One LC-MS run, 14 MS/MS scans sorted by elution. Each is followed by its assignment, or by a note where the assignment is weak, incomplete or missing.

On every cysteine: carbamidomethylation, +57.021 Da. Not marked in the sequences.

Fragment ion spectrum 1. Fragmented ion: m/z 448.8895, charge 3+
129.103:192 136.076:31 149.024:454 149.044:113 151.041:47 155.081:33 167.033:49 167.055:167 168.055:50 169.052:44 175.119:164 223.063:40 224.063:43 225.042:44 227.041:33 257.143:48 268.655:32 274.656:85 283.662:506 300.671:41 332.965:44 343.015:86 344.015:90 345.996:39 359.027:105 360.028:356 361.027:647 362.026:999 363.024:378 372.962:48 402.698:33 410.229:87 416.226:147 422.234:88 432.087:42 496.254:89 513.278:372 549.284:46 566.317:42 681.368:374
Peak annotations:
b5-H3PO4++	283.662
y7	681.368
y5	513.278
y1	175.119
y4	416.226
y5-NH3	496.254
y5++	257.143
b5-H3PO4	566.317
Rank 1: RRPSS[+79.9663]PAPGPSR, 80%; alternatively RRPS[+79.9663]SPAPGPSR, 10%
Localization is not certain.

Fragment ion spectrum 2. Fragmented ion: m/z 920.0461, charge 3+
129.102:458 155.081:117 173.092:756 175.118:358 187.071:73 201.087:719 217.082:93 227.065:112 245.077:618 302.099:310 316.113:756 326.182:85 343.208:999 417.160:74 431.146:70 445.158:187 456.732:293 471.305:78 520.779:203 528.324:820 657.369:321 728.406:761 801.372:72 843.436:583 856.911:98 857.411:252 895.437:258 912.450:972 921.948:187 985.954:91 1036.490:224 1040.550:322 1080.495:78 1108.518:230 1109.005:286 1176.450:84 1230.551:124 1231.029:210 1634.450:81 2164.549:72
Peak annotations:
y3	343.208
y9-H3PO4	912.450
y5	528.324
y7	728.406
b3	316.113
a2	173.092
b2	201.087
ED internal	245.077
y8	843.436
y1	175.118
y10-H3PO4	1040.550
y6	657.369
DEG internal	302.099
y9-H3PO4++	456.732
y22-H3PO4++	1108.518
y20-H3PO4++	1036.490
y10-H3PO4++	520.779
b4	445.158
y24-H3PO4++	1230.551
ED-H2O internal	227.065
y17-H3PO4++	856.911
ED-CO internal	217.082
y19-H3PO4++	985.954
y3-NH3	326.182
y4	471.305
a4	417.160
EG internal	187.071
Rank 1: AEDEGSTEEGGKADEDKS[+79.9663]DAEGKPAR, 99%

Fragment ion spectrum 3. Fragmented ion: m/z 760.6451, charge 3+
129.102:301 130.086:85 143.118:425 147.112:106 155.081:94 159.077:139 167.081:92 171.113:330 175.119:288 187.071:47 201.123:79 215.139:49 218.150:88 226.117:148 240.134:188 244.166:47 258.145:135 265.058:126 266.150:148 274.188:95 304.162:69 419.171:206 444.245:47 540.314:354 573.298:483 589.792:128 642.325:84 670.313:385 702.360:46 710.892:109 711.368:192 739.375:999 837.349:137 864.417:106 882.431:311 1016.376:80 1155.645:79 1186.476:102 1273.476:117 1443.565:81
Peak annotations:
y7-H3PO4	739.375
y5	573.298
a2	143.118
b2	171.113
y1	175.119
b3-H2O	240.134
AS internal	159.077
y7	837.349
b3	258.145
PS[+79.9663] internal	265.058
b11	1186.476
y6-H3PO4	642.325
b13	1443.565
y2	304.162
Rank 1: VASAESCHSEQQEPS[+79.9663]PTAER, 90%

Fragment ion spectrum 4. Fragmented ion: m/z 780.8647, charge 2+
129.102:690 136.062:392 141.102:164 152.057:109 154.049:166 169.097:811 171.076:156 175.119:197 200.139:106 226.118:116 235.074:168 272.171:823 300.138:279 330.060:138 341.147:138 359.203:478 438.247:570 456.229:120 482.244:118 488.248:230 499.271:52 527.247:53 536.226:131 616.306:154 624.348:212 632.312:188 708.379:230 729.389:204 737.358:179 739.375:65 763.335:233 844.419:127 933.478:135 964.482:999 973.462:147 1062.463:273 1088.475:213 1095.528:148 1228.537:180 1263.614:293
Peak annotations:
y9-H3PO4	964.482
y2	272.171
PA internal	169.097
y4-H3PO4	438.247
y12-H3PO4	1263.614
PAM internal	300.138
y9	1062.463
y6-H3PO4	624.348
y1	175.119
y12-H3PO4++	632.312
PA-CO internal	141.102
y10-H3PO4	1095.528
PQD internal	341.147
y4	536.226
b5-NH3	482.244
PQ internal	226.118
b2	200.139
y7-H3PO4	739.375
PQDSV internal	527.247
b5	499.271
Rank 1: AKPAMPQDSVPS[+79.9663]PR, 99%

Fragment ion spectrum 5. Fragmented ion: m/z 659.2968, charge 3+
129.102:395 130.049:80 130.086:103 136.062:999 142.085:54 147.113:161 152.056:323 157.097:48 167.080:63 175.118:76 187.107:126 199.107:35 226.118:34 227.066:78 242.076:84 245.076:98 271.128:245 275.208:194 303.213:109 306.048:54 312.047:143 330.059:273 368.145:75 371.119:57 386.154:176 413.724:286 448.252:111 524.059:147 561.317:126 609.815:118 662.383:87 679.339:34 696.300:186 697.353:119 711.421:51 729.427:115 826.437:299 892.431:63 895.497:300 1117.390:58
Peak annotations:
y1-H2O	129.102
y8-H3PO4	895.497
y1	147.113
y6	729.427
y8-H3PO4++	448.252
y2	303.213
y1-NH3	130.086
y6-H2O	711.421
Rank 1: TSSKESS[+79.9663]PVPS[+79.9663]PTLDRK, 30%; alternatively TS[+79.9663]SKESSPVPS[+79.9663]PTLDRK, 25%; alternatively TSS[+79.9663]KESSPVPS[+79.9663]PTLDRK, 20%; alternatively T[+79.9663]SSKESSPVPS[+79.9663]PTLDRK, 5%; alternatively other, 20%
Localization is not certain.

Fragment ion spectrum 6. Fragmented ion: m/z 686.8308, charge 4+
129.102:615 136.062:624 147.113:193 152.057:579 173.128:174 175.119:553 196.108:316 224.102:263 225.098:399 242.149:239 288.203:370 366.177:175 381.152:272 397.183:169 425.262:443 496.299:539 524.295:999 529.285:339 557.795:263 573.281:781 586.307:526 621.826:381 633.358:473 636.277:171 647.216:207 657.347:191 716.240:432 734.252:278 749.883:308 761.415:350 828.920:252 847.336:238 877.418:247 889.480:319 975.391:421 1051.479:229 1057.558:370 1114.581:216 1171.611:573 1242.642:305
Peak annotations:
y11	1171.611
y1	175.119
y4	496.299
y11++	586.307
y5	633.358
y3	425.262
b7-H2O	716.240
b9	975.391
b2	225.098
y12++	621.826
y9	1057.558
y2	288.203
y6	761.415
y9++	529.285
y7	889.480
y16++	749.883
y12	1242.642
b7	734.252
b4-H3PO4	381.152
y10++	557.795
y18++	828.920
b9-H3PO4	877.418
LQ internal	242.149
b8	847.336
y10	1114.581
b6	647.216
y13++	657.347
b7-H3PO4	636.277
Rank 1: SHSS[+79.9663]PASLQLGTGAGAAGGPAQQHAHLR, 75%; alternatively SHS[+79.9663]SPASLQLGTGAGAAGGPAQQHAHLR, 20%
Localization is not certain.

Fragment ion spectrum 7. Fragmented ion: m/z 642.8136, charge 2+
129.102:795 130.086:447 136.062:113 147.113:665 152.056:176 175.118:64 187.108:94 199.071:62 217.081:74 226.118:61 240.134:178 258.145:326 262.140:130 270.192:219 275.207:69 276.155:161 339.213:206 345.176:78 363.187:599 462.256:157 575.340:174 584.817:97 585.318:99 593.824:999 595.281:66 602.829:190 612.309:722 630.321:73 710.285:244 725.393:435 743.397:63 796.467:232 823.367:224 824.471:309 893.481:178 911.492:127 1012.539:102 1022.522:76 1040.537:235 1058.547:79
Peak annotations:
precursor-H3PO4++	593.824
y1-H2O	129.102
b6-H3PO4	612.309
y1	147.113
y3	363.187
y1-NH3	130.086
b7-H3PO4	725.393
y2-H2O	258.145
b6	710.285
b10-H3PO4	1040.537
b7	823.367
b2	270.192
b3-H3PO4	339.213
y5	575.340
y2	276.155
y4	462.256
b9-H3PO4	911.492
VS internal	187.108
y3-H2O	345.176
SE internal	217.081
SE-H2O internal	199.071
Rank 1: RLS[+79.9663]ASDIVSEK, 80%; alternatively RLSAS[+79.9663]DIVSEK, 20%
Localization is not certain.

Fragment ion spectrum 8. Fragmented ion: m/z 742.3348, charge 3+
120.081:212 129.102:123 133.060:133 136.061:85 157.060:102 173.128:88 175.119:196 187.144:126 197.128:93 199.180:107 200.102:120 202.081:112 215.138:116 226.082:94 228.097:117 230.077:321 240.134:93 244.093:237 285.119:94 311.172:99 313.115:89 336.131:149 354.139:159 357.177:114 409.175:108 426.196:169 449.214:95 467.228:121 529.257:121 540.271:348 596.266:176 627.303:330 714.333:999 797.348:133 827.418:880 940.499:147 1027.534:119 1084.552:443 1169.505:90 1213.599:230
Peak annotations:
y6	714.333
y7	827.418
y10	1084.552
y4	540.271
y5	627.303
y11	1213.599
y1	175.119
y8	940.499
y9	1027.534
b3-H3PO4	228.097
SN internal	202.081
b2-H3PO4	157.060
b4-H3PO4	285.119
Rank 1: SS[+79.9663]AGSLESNVEGSIISSPHMR, 45%; alternatively SSAGSLES[+79.9663]NVEGSIISSPHMR, 25%; alternatively S[+79.9663]SAGSLESNVEGSIISSPHMR, 20%; alternatively SSAGS[+79.9663]LESNVEGSIISSPHMR, 5%
Localization is not certain.

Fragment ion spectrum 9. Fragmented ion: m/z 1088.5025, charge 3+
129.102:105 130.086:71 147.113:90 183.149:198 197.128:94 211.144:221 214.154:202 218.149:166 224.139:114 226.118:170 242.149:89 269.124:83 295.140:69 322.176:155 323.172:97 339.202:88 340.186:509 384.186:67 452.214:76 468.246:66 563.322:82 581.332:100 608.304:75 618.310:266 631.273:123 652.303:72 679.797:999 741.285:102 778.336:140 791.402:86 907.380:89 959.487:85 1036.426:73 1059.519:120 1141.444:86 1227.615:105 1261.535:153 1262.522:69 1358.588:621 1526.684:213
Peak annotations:
y12++	679.797
y12	1358.588
PLE internal	340.186
y6	618.310
LP internal	211.144
y14	1526.684
a2	214.154
LP-CO internal	183.149
PQ internal	226.118
y2	218.149
b3-NH3	322.176
y11	1261.535
y7	778.336
y11++	631.273
b2-H2O	224.139
y1-H2O	129.102
PPQEEC internal	741.285
b5	581.332
PQP internal	323.172
y1	147.113
b2	242.149
y8	907.380
b3	339.202
PGN internal	269.124
b5-H2O	563.322
PPQE internal	452.214
PLEPGN internal	608.304
y9	1036.426
y1-NH3	130.086
PTGQ internal	384.186
Rank 1: QLPLEPGNPTGQIS[+79.9663]PQPAPPQEECPSSEAK, 85%; alternatively QLPLEPGNPT[+79.9663]GQISPQPAPPQEECPSSEAK, 5%
Localization is not certain.

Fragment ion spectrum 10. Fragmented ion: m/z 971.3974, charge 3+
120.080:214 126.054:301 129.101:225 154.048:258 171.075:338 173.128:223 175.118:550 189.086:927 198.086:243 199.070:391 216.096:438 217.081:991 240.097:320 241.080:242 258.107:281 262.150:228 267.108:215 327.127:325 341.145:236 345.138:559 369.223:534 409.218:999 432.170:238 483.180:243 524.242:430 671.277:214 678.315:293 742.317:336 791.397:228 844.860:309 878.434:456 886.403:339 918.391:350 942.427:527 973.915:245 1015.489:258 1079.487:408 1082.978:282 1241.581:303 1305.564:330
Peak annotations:
y3	409.218
b2	217.081
a2	189.086
b3	345.138
y1	175.118
y8	942.427
y8-CH4SO	878.434
QS internal	216.096
y4	524.242
y9	1079.487
b2-H2O	199.070
y16-H3PO4++	918.391
y6	742.317
b3-H2O	327.127
EQ-H2O internal	240.097
y15-H3PO4++	844.860
y11-CH4SO	1241.581
y6-CH4SO	678.315
y19-H3PO4++	1082.978
EQ internal	258.107
y9-CH4SO	1015.489
QS-H2O internal	198.086
b4	432.170
y7-CH4SO	791.397
y2	262.150
EH internal	267.108
imm. F	120.080
y5	671.277
Rank 1: SEQSSMSIEFGQES[+79.9663]PEHSLAM[+15.9949]DFSR, 99%

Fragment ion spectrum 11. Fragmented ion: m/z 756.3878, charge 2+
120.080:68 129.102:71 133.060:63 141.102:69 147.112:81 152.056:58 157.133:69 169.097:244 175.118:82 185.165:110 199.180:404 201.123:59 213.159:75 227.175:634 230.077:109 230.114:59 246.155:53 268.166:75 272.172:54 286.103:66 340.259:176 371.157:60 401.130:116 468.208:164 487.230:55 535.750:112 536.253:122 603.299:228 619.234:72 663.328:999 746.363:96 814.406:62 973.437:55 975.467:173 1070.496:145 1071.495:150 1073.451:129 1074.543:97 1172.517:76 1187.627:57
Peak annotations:
y5	663.328
b2	227.175
a2	199.180
b3	340.259
y8-H3PO4	975.467
y8	1073.451
IV-CO internal	185.165
y9-H3PO4	1074.543
y6-H3PO4	746.363
y1	175.118
y9	1172.517
IV internal	213.159
VT internal	201.123
TQ internal	230.114
y10-H3PO4	1187.627
Rank 1: ILIVTQT[+79.9663]PPYMR, 95%

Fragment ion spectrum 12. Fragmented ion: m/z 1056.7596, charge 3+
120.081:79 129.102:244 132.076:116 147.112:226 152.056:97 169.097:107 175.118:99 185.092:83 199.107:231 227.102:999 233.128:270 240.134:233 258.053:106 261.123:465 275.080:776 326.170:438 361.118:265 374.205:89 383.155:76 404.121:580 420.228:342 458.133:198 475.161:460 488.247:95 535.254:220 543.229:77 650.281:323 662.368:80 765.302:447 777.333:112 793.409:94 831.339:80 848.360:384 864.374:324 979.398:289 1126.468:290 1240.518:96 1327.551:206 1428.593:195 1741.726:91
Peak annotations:
PE internal	227.102
b2	275.080
b3	404.121
PY internal	261.123
b4	475.161
y6	765.302
PEV internal	326.170
b7	848.360
y3	420.228
y7	864.374
y5	650.281
y9	1126.468
y8	979.398
PY-CO internal	233.128
CEA internal	361.118
y1-H2O	129.102
PT internal	199.107
y1	147.112
y4	535.254
y11	1327.551
b4-NH3	458.133
y12	1428.593
AP internal	169.097
b2-NH3	258.053
y10	1240.518
y15	1741.726
PYI internal	374.205
b7-NH3	831.339
imm. F	120.081
y6++	383.155
Rank 1: NCEAPYIPEVSS[+79.9663]PTDTSNFDVDDDCLK, 75%; alternatively NCEAPYIPEVS[+79.9663]SPTDTSNFDVDDDCLK, 20%
Localization is not certain.

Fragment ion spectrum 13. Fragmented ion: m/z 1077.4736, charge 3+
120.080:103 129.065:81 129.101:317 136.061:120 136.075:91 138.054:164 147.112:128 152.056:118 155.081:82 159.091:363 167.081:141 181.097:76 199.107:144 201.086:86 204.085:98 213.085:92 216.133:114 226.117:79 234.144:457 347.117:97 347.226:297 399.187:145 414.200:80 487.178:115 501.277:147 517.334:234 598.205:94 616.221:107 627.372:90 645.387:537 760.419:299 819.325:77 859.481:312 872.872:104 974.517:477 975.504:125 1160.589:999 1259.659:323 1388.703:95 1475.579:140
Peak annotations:
y10	1160.589
y6	645.387
y9	974.517
y2	234.144
imm. W	159.091
y11	1259.659
y1-H2O	129.101
y8	859.481
y7	760.419
y3	347.226
y5	517.334
PTAE internal	399.187
PT internal	199.107
b14-H3PO4	1475.579
y1	147.112
b6-H2O	487.178
y2-H2O	216.133
b7-H2O	616.221
b17-H3PO4++	872.872
b4	347.117
y12	1388.703
y6-H2O	627.372
AE internal	201.086
DQGL internal	414.200
PT-H2O internal	181.097
Rank 1: SSGDGTEWDKDDLS[+79.9663]PTAEVWDVDQGLISK, 75%; alternatively SSGDGT[+79.9663]EWDKDDLSPTAEVWDVDQGLISK, 5%; alternatively other, 20%
Localization is not certain.

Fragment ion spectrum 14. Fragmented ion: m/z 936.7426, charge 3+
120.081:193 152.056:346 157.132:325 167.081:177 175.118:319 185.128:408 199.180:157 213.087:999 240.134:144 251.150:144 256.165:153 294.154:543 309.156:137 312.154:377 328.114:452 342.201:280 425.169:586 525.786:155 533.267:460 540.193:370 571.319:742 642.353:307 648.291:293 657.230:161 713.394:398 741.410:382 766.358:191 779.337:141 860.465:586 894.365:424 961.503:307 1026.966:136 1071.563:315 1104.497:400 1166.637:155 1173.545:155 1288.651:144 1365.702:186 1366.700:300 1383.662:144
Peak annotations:
y5	571.319
y8	860.465
DPD internal	328.114
y7	713.394
y1	175.118
y6	642.353
y9	961.503
b3	342.201
imm. F	120.081
b7	766.358
a2	199.180
y12	1288.651
AAP internal	240.134
Rank 1: ILDPDPDPPS[+79.9663]PES[+79.9663]PTETFAAPAEVR, 85%; alternatively other, 15%

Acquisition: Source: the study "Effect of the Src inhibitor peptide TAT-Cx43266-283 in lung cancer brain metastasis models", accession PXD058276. The sample was sourced from Mus musculus. The study tests whether the Src inhibitor peptide TAT-Cx43266-283 acts against lung cancer brain metastasis, using cancer stem cells from the murine LLC lung cancer line in vitro and as intracranial implants in immunocompetent mice. Phosphoproteomics of cells or brain tumour tissue was used to find signalling pathways changed by the peptide. Lysis in 8 M urea/HEPES with phosphatase inhibitors, reduction with DTT, alkylation with iodoacetamide, immobilized trypsin digestion, AssayMAP Bravo desalting and TiO2 phosphopeptide enrichment; LC-MS/MS on a Q Exactive. Conditions of this sample: extract: phosphopeptides (titanium dioxide enrichment). Cleavage enzyme: trypsin. Source instrument: Q Exactive.